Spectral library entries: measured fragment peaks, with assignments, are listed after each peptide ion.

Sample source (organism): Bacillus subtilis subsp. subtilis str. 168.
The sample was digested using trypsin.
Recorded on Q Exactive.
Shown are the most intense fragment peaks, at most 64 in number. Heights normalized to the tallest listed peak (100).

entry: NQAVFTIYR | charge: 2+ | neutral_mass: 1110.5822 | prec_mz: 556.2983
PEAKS
120.081 100% immonium F
132.077 88%
141.102 84%
169.097 83%
699.383 82% y5+
175.119 82% y1+
869.482 74% y7+
243.109 70% b2+
658.356 60%
798.448 58% y6+
314.146 50% b3+
226.082 48% b2-NH3+
1112.595 48%
129.102 37%
389.250 37%
1015.539 33%
115.050 27%
279.109 25%
115.087 25%
136.075 25% immonium Y
552.315 24% y4+
455.240 24%
158.094 23% y1-NH3+
944.500 22%
116.071 22%
187.145 16% int. TI-CO
130.086 16%
233.129 15%
110.072 15%
173.129 15%
741.375 15%
287.151 14%
724.335 14%
199.181 11%
297.120 10% b3-NH3+
215.139 10% int. TI
197.128 9% int. TI-H2O
112.087 9% immonium R-NH3
224.041 9%
280.559 9%
192.070 9%
262.690 9%
221.127 9%
227.560 9%
113.071 9%
217.311 8%
100.815 8%
Estimated probability: 99%

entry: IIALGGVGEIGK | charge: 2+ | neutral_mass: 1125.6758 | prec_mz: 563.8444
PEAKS
199.181 100% a2+
227.176 57% b2+
900.512 42% y10+
716.391 32% y8+
298.214 23% b3+
157.134 15% int. IA-CO
317.219 12% y3+
503.278 9% y5+
136.076 9%
829.471 8% y9+
120.081 8%
204.134 6% y2+
175.120 6%
305.023 5%
285.152 5%
129.103 5% y1-H2O+
584.304 5%
187.071 4% int. GE
224.041 4%
185.128 4% int. IA
100.166 4%
125.004 4%
102.616 3%
Estimated probability: 99%